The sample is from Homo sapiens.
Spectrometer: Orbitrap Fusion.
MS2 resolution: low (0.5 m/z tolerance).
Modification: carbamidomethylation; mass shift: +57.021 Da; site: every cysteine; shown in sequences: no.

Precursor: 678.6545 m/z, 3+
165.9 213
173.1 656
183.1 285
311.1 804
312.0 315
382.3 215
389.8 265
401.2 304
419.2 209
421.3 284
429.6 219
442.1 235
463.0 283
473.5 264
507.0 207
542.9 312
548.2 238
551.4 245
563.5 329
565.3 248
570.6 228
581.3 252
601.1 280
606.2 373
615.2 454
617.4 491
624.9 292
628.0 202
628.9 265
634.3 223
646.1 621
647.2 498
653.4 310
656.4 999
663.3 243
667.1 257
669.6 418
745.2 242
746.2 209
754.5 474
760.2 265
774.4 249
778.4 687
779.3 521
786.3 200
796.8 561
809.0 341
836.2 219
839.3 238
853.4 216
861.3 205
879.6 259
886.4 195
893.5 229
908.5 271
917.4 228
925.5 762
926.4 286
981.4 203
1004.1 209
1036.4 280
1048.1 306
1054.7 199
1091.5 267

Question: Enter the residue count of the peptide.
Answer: Residue count: 17.

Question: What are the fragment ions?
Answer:
y3: 419.2
y4: 548.2
y6: 778.4
y7: 925.5
y14^2: 853.4
y15^2: 917.4
b8: 893.5
y3-H2O: 401.2
b2-H2O: 183.1
b3-H2O: 311.1
a2: 173.1
y15-H2O^2 or y7-NH3: 908.5
y7 13C: 926.4

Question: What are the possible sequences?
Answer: EAQAQHNNSEFTEEQK(+8)K(+8)
Confidence in the match: 0.99
Also possible: nothing close

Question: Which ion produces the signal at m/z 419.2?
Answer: m/z 419.2 is y3: the last 3 residues (QKK), charge 1+.

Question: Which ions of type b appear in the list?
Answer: b8.

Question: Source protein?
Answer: Axin interactor, dorsalization-associated protein (AIDA, Q96BJ3), residues 45 to 61.